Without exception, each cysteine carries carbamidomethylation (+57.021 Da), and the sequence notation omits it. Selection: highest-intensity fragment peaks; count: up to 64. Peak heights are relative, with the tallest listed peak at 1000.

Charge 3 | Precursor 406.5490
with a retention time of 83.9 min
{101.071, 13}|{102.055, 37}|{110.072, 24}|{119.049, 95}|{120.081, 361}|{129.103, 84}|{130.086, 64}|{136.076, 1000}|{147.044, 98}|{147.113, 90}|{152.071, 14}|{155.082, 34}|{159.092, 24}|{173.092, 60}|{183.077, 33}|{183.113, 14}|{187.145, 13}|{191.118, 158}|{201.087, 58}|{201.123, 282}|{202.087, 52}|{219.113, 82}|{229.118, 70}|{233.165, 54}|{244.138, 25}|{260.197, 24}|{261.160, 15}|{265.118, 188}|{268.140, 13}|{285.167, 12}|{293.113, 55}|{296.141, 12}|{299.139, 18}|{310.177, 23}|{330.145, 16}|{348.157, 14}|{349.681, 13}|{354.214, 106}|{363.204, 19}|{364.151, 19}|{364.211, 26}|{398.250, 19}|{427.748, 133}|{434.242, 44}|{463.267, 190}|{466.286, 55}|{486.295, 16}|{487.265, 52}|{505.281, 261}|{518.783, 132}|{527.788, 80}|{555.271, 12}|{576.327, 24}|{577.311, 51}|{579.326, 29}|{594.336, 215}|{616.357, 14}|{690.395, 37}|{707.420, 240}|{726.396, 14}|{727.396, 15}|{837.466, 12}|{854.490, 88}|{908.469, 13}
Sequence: YEAFLQRYK 0.99
Modified residues: none
Molecular formula: C58H84N14O15
Precursor error: +0.9 ppm
Share of listed intensity explained: 73%
Cleavages seen: 7 of 8
From protein: Unconventional myosin-Ic (MYO1C, O00159)
Organism: Homo sapiens
Observed mass: 1216.625 Da
Matched peaks:
- 101.071: immonium Q
- 102.055: immonium E
- 120.081: immonium F
- 129.103: y(1)-H2O
- 130.086: y(1)-NH3
- 136.076: immonium Y
- 147.113: y(1)
- 173.092: int(EA-CO)
- 183.077: int(EA-H2O)
- 191.118: int(AF-CO)
- 201.087: int(EA)
- 219.113: int(AF)
- 233.165: int(FL-CO)
- 261.160: int(FL)
- 265.118: a(2)
- 285.167: int(QR)
- 293.113: b(2)
- 310.177: y(2)
- 330.145: int(EAF-H2O)
- 348.157: int(EAF)
- 354.214: y(5)^2
- 364.151: b(3)
- 398.250: int(LQR)
- 427.748: y(6)^2
- 463.267: y(7)^2
- 518.783: y(8)-H2O^2
- 527.788: y(8)^2
- 576.327: y(4)-H2O
- 577.311: y(4)-NH3
- 594.336: y(4)
- 690.395: y(5)-NH3
- 707.420: y(5)
- 837.466: y(6)-NH3
- 854.490: y(6)
- 908.469: b(7)

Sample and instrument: This sample is of Homo sapiens origin. Experimental condition: method: Q Exactive, LC-MS/MS. Protease used: trypsin. Fragmented by HCD.